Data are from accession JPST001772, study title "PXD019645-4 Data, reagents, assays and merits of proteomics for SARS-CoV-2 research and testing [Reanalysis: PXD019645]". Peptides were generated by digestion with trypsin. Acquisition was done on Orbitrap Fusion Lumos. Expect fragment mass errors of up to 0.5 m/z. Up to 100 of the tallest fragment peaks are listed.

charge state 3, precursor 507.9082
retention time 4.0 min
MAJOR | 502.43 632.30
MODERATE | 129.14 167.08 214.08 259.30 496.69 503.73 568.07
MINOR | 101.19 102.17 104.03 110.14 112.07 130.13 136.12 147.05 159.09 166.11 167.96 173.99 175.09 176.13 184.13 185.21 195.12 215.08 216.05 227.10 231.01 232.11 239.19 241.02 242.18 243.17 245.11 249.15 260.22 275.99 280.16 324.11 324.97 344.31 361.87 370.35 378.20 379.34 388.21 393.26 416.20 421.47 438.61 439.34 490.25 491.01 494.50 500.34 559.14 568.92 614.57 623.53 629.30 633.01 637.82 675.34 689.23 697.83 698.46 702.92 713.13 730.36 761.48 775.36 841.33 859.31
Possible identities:
  QMKEETEEWRR: 99%
Calculated mass: 1520.7042 Da; Mass error: -0.9 ppm; Share of listed intensity explained: 20%; Bond coverage: 3 of 10; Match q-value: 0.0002; Measured neutral mass: 1520.703 Da; Stretches of unproven order: Q1-M2, E4-R10
Peaks accounted for: imm W = 159.09, y1 = 175.09, a2 = 232.11, b2-H2O = 242.18, y8++ = 568.07, y9++ = 632.30